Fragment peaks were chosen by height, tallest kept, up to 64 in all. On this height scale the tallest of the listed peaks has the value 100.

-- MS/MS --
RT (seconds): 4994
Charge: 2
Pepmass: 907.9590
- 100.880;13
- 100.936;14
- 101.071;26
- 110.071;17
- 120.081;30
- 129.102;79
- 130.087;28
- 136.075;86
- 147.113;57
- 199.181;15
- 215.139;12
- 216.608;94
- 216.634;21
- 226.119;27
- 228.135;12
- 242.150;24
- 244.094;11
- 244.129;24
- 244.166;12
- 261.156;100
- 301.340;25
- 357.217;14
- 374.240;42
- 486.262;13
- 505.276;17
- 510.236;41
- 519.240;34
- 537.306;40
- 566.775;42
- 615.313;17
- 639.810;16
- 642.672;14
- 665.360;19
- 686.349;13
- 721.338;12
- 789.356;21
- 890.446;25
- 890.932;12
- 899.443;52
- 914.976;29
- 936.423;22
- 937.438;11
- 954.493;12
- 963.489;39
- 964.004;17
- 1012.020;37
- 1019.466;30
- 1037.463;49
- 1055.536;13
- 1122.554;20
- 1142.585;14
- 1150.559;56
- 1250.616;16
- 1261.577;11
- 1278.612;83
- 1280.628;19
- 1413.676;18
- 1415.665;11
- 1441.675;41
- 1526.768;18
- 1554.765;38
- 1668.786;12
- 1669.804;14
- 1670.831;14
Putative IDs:
1. RSIEEACFTLQYLNK (confident)
Elemental formula: C80H127N21O25S; Monoisotopic mass: 1813.9033 Da; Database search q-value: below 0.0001; Source protein: Microtubule-associated protein 1B (Map1b, P14873); Location: 376-390; Taxon: Mus musculus; Precursor neutral mass: 1813.903 Da; Order taken from the database: R1-E4
Explained peaks: 147.113 [y1+], 261.156 [y2+], 374.240 [y3+], 537.306 [y4+], 665.360 [y5+], 486.262 [b4+], 615.313 [b5+], 686.349 [b6+], 789.356 [b7+], 936.423 [b8+], 1037.463 [b9+], 519.240 [b9++], 1150.559 [b10+], 1278.612 [b11+], 639.810 [b11++], 1441.675 [b12+], 721.338 [b12++], 1554.765 [b13+], 1668.786 [b14+], 129.102 [y1-H2O+], 130.087 [y1-NH3+], 244.129 [y2-NH3+], 357.217 [y3-NH3+], 505.276 [y8-NH3++], 1019.466 [b9-H2O+], 510.236 [b9-H2O++], 566.775 [b10-H2O++], 1261.577 [b11-NH3+], 1122.554 [a10+], 1250.616 [a11+], 1413.676 [a12+], 1526.768 [a13+], 899.443 [p-NH3++], 215.139 [internal TL], 228.135 [internal LN], 242.150 [internal LQ], 101.071 [Q immonium], 120.081 [F immonium], 136.075 [Y immonium]

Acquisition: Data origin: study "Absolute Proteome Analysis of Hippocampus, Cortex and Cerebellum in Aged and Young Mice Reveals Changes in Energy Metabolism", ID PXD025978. The sample material stems from Mus musculus. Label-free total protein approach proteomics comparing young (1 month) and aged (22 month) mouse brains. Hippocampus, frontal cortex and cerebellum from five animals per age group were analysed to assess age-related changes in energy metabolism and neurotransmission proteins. Sample details: strain: C57BL/10J; extract: SDS lysate, MED FASP LysC and trypsin digest. The proteins were cleaved with trypsin. The fragmentation method was HCD, and the measurements were made on Q Exactive HF.